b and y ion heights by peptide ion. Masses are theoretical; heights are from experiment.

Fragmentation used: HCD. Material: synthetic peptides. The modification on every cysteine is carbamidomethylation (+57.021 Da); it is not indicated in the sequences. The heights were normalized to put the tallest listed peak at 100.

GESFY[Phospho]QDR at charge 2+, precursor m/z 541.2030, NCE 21
175.119 3 y1
187.071 21 b2
274.103 8 b3
290.146 3 y2
404.655 9 y5++
418.204 5 y3
421.172 1 b4
448.171 100 y6++
512.692 3 y7++
661.234 23 y4
664.201 1 b5
808.303 17 y5
895.335 38 y6

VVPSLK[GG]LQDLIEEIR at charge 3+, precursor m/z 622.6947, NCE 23
199.144 16 b2
330.190 2 y5++
417.246 2 y3
546.288 12 y4
659.372 10 y5
685.886 1 y10++
742.428 1 y11++
772.456 2 y6
785.944 1 y12++
834.470 100 y13++
887.483 4 y7

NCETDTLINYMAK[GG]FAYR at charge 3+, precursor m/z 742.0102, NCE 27
175.119 29 y1
275.081 85 b2
338.182 25 y2
404.123 30 b3
409.219 25 y3
435.235 32 y6++
500.755 22 y7++
505.171 16 b4
556.288 73 y4
582.287 45 y8++
639.308 35 y9++
695.850 29 y10++
798.426 54 y5
802.916 24 y12++
834.330 23 b7
860.430 37 y13++
869.463 100 y6
910.954 49 y14++
947.414 19 b8
975.475 72 y15++
1000.503 91 y7
1061.457 34 b9
1163.567 40 y8
1224.520 16 b10
1277.609 80 y9
1390.694 15 y10

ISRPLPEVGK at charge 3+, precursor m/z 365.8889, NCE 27
147.113 11 y1
179.116 1 b3++
201.123 3 b2
204.134 35 y2
227.642 2 b4++
265.153 31 y5++
284.184 4 b5++
303.203 30 y3
332.711 3 b6++
357.224 9 b3
432.245 10 y4
448.272 6 y8++
454.277 15 b4
491.788 100 y9++
529.298 25 y5
567.361 22 b5
739.435 3 y7
793.457 2 b7

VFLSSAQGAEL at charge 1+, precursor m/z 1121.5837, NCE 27
247.144 37 b2
261.145 3 y2
360.228 33 b3
389.203 9 y4
447.260 25 b4
517.262 100 y5
534.292 13 b5
588.299 45 y6
605.329 54 b6
675.331 18 y7
733.388 82 b7
762.363 42 y8
790.409 54 b8
861.446 65 b9
875.447 21 y9
990.489 53 b10
1022.515 3 y10

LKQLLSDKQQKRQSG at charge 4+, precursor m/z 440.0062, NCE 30
242.186 5 b2
352.196 1 y6++
370.245 11 b3
387.871 6 y10+++
416.225 3 y7++
425.565 4 y11+++
447.231 5 y4
463.260 2 y12+++
480.273 22 y8++
483.329 16 b4
505.946 3 y13+++
537.786 13 y9++
548.644 24 y14+++
575.326 5 y5
581.302 100 y10++
637.844 22 y11++
694.386 9 y12++
703.385 6 y6
758.416 4 y13++
831.443 6 y7

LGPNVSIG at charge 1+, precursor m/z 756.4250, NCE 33
171.113 6 b2
189.123 13 y2
268.166 15 b3
375.224 12 y4
382.208 65 b4
481.277 100 b5
568.309 54 b6
586.320 31 y6
681.393 17 b7

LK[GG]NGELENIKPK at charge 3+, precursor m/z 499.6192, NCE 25
147.113 11 y1
244.166 36 y2
300.197 16 y5++
328.672 13 b5++
356.229 17 b2
364.719 10 y6++
372.261 26 y3
385.214 13 b6++
421.261 31 y7++
449.735 8 b7++
470.272 8 b3
485.345 19 y4
485.782 10 y8++
506.757 6 b8++
514.293 5 y9++
527.294 9 b4
563.299 5 b9++
571.314 50 y10++
599.388 74 y5
656.336 100 b5
675.872 5 b11++
692.383 32 y11++
728.430 59 y6
769.420 46 b6
841.514 17 y7
898.463 17 b7
1012.506 12 b8
1125.590 5 b9

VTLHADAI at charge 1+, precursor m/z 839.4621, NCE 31
201.123 6 b2
203.139 4 y2
389.203 2 y4
451.266 100 b4
522.303 73 b5
526.262 98 y5
637.330 88 b6
639.346 23 y6
708.367 63 b7
740.394 12 y7